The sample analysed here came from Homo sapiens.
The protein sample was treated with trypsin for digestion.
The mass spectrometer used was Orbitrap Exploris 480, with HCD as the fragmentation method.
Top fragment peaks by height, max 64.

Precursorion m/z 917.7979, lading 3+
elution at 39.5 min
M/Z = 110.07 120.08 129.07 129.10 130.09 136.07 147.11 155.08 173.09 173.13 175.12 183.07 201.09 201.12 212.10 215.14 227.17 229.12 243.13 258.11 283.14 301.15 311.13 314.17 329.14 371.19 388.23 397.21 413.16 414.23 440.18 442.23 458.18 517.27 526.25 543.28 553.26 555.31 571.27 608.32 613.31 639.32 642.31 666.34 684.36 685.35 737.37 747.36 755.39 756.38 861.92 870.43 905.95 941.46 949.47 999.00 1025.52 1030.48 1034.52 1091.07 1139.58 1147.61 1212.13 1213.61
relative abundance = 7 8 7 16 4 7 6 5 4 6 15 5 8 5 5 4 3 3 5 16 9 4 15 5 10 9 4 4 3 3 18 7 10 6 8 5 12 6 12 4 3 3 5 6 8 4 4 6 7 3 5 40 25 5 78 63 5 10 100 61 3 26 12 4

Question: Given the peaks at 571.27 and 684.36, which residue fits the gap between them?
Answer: Between the peaks lies a gap of 113.09, matching leucine or isoleucine (L/I), for which the residue mass is 113.08.

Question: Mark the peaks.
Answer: y1+ +R at 175.12; y3+ +NV at 388.23; y4+ +E at 517.27; y6+ +TE at 747.36; y9+ +PGE at 1030.48; y16++ at 870.43; y17++ +A at 905.95; y18++ +S at 949.47; y19++ +V at 999.00; y20++ +A at 1034.52; y21++ +L at 1091.07; y22++ +L at 1147.61; y23++ +E at 1212.13; b2+ +EA at 201.09; b3+ +G at 258.11; b4+ +A at 329.14; b5+ +E at 458.18; b6+ +L at 571.27; b7+ +L at 684.36; b8+ +A at 755.39; y16-NH3++ at 861.92; y20-H2O++ at 1025.52; b2-H2O+ at 183.07; b4-H2O+ at 311.13; b5-H2O+ at 440.18; b6-H2O+ at 553.26; b7-H2O+ at 666.34; b8-H2O+ at 737.37; a2+ at 173.09; a4+ at 301.15; a6+ at 543.28; int(AG) at 129.07; int(PG) at 155.08; int(EL-CO) at 215.14; int(LL) at 227.17; int(EL) at 243.13; int(AEL) at 314.17; int(GAEL) at 371.19

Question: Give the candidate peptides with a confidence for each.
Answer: {"EAGAELLAVSAPALQGSRPGETEENVR": "99%"}

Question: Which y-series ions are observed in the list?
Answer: y1, y3, y4, y6, y9, y16, y17, y18, y19, y20, y21, y22 and y23.

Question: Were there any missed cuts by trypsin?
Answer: No site was missed.